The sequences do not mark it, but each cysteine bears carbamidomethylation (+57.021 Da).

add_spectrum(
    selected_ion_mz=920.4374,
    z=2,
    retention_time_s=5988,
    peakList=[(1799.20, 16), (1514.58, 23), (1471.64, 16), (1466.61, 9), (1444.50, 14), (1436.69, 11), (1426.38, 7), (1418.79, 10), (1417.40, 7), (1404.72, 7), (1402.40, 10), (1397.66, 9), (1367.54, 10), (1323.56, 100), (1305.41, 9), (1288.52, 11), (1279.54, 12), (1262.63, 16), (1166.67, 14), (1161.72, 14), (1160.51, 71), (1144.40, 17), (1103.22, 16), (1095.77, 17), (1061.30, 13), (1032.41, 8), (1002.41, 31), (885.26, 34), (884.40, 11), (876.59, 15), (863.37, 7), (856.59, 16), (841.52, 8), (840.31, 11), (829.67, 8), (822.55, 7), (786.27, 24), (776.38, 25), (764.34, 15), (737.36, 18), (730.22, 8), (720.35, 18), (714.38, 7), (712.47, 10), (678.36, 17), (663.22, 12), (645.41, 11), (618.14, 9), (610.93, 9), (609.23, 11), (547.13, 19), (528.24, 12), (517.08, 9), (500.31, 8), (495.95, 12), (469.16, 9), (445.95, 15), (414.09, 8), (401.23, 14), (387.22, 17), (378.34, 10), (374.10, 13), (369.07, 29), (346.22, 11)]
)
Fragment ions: y3 +PPR = 369.07 | y8 = 786.27 | y10 +TN(deam) = 1002.41 | y12 +GT = 1160.51 | y13 +Y = 1323.56 | y14 +I = 1436.69 | y17 2+ +FAN = 885.26 | b7 = 737.36 | b15 = 1471.64 | y9-NH3 = 884.40 | b4-NH3 = 387.22 | b5-NH3 = 500.31 | b6-NH3 = 663.22 | b7-NH3 = 720.35 | b13-H2O = 1279.54 | b14-NH3 = 1367.54
Top candidate: AFANIYGTTN(deam)GDASSPPR [0.85]
Molecular formula: C79H118N22O29
Monoisotopic mass: 1838.8435 Da
Precursor error: +9.1 ppm
Explained intensity: 42%
Cleavages seen: 8 of 17
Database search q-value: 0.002

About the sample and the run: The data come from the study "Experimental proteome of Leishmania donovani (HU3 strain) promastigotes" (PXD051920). The biological source of the sample is Leishmania donovani. Sample details: strain: HU3; material: promastigote cells; time: mid-logarithmic growth phase; medium: RPMI with 10% fetal bovine serum and hemin. Digestion was done with trypsin. MS/MS acquired on LTQ Orbitrap Velos. Expect fragment mass errors of up to 0.5 m/z.